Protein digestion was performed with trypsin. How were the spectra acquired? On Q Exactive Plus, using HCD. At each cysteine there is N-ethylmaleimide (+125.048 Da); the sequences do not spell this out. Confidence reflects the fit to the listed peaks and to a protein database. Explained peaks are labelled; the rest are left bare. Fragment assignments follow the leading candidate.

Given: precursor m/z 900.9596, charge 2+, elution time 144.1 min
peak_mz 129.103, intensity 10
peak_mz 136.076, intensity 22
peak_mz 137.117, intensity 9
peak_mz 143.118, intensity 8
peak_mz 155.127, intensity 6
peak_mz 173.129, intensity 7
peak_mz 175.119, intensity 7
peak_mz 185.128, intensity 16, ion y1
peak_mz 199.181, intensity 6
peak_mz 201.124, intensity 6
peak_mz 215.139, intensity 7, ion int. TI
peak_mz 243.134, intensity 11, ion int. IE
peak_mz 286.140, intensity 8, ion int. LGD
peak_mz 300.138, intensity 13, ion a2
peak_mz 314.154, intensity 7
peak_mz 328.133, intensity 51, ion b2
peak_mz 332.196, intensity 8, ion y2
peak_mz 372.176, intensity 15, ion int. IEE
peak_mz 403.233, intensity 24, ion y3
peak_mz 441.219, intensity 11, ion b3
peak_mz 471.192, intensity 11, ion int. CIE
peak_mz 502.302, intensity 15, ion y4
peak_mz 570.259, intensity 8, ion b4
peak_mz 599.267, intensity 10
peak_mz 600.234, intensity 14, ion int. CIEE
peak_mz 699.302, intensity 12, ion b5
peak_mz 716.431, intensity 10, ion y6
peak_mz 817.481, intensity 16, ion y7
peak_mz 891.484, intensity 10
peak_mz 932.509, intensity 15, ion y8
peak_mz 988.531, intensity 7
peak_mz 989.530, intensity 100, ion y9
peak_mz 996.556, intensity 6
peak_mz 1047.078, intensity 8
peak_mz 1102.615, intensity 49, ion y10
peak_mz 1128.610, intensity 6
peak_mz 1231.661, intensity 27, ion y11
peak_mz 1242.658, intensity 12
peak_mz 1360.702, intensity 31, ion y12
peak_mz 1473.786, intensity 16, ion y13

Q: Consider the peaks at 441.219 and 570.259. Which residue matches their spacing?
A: The step is 129.040; glutamate (E) has residue mass 129.043 and matches it.

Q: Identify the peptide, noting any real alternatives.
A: VCIEELGDTTIVAFR(+10.01) - near certain

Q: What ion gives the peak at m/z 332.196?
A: Assignment for m/z 332.196: y2, i.e. the last 2 residues (FR), charge 1+.

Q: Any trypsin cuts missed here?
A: None were missed.

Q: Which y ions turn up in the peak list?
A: y1, y2, y3, y4, y6, y7, y8, y9, y10, y11, y12 and y13.

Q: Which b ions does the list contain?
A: b2, b3, b4 and b5.